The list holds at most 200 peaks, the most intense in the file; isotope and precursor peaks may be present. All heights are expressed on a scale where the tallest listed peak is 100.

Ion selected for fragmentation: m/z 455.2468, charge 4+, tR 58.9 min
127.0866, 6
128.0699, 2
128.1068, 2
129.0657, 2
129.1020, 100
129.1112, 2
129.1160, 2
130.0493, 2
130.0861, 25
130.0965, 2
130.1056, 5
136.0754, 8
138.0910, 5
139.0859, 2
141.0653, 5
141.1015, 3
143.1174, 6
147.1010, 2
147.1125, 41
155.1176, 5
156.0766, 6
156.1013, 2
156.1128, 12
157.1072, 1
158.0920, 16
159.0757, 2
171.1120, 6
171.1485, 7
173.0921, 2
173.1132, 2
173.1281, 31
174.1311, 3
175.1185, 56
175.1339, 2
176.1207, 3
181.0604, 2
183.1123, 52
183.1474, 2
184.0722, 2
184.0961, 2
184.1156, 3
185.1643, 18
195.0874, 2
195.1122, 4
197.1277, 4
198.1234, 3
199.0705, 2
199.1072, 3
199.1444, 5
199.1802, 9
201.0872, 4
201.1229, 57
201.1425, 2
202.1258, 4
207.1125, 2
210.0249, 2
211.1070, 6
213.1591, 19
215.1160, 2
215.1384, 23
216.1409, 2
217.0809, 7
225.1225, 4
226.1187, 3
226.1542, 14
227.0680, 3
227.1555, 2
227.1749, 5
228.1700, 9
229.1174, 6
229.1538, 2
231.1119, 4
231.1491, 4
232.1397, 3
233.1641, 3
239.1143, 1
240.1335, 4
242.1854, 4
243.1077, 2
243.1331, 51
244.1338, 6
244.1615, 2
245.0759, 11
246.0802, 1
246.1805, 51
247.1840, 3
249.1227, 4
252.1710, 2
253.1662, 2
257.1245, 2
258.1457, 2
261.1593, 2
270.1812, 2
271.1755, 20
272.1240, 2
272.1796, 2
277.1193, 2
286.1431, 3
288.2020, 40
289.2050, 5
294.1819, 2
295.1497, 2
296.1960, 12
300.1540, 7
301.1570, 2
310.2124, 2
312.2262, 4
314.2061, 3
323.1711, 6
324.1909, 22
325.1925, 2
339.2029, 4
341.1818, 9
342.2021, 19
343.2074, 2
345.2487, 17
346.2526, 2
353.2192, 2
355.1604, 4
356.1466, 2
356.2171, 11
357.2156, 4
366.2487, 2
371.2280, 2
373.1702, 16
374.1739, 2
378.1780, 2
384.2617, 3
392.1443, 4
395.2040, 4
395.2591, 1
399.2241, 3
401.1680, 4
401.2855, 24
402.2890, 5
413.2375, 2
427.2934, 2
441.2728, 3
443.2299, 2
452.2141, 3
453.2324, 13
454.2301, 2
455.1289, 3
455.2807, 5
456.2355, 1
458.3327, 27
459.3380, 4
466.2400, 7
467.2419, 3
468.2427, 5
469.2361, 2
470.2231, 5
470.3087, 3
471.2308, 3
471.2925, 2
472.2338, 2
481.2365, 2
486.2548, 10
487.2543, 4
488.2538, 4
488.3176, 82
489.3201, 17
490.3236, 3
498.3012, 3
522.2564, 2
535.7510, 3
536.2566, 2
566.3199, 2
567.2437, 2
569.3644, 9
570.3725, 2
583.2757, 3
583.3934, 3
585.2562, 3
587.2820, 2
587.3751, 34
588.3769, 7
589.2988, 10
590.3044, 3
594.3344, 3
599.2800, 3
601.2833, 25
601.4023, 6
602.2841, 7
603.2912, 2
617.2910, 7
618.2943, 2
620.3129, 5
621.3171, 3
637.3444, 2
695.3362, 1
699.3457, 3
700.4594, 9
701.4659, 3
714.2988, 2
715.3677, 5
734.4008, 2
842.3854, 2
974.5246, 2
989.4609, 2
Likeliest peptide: DLKEDPKDEFLSLLR
Match confidence: 99%
Also possible: none close
Mods: none
Calculated mass: 1816.9571 Da
Matched intensity: 33%
Bond coverage: 10 of 14
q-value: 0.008
Order taken from the database: D1-L2, P6-E9
Peak annotations: y1 at 175.1185, y2 at 288.2020, y3 at 401.2855, y4 at 488.3176, y5 at 601.4023, b2 at 229.1174, b3 at 357.2156, b4 at 486.2548, b5 at 601.2833, b9++ at 535.7510, y1-H2O at 157.1072, y1-NH3 at 158.0920, y2-NH3 at 271.1755, y3-NH3 at 384.2617, y4-H2O at 470.3087, y4-NH3 at 471.2925, y5-H2O at 583.3934, y8-H2O at 974.5246, b2-H2O at 211.1070, b3-H2O at 339.2029, b4-H2O at 468.2427, b5-H2O at 583.2757, a2 at 201.1229, int LSL-H2O at 296.1960, int LSL at 314.2061, int DPK at 341.1818, int LKE-H2O at 353.2192, int KED-H2O at 355.1604, int LKE at 371.2280, int KED at 373.1702, int DEF at 392.1443, int LSLL at 427.2934, int KEDP at 470.2231, int PKDEF at 617.2910, y1 13C at 176.1207, a2 13C at 202.1258, y2-NH3 13C at 272.1796, y2 13C at 289.2050, int KED 13C at 374.1739, y3 13C at 402.2890, int KEDP 13C at 471.2308, b4 13C at 487.2543, y4 13C at 489.3201, y4 13C2 at 490.3236, b9++ 13C at 536.2566, b5 13C at 602.2841, b5 13C2 at 603.2912, int PKDEF 13C at 618.2943

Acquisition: For digestion, trypsin was used. The method of fragmentation was HCD.